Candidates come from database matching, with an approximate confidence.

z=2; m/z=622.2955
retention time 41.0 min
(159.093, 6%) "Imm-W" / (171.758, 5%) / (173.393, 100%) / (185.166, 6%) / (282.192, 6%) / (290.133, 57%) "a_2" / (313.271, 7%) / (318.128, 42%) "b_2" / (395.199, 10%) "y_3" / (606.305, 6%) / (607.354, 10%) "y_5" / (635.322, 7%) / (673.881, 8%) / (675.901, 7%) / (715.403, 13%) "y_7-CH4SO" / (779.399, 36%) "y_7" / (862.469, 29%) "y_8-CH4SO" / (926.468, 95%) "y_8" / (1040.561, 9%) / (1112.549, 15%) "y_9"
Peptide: MWFGDLVTM(ox)K
Probability: 99%
Chemical formula: C57H86N12O15S2
Error: -1.0 ppm
Share of listed intensity explained: 66%
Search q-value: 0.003
Source protein: Aminopeptidase (pepN, A0A0D8FXE1)
Protein positions: 306-315
Order not shown by the fragments: G4-D5, L6-V7, T8-K10

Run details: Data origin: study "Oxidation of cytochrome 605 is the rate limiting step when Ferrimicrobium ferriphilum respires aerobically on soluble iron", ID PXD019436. Taxon: Ferrimicrobium acidiphilum DSM 19497. Cells lysed in 1% SDS with sonication, reduced with TCEP, alkylated with iodoacetamide, chloroform-methanol precipitated, trypsin digested, SepPak cleaned, basic reverse phase fractionated into 12 fractions; nano C18 LC on Orbitrap Fusion, DDA HCD. Cleavage enzyme: trypsin. Peptides were fragmented with HCD and the spectra were recorded on Orbitrap Fusion.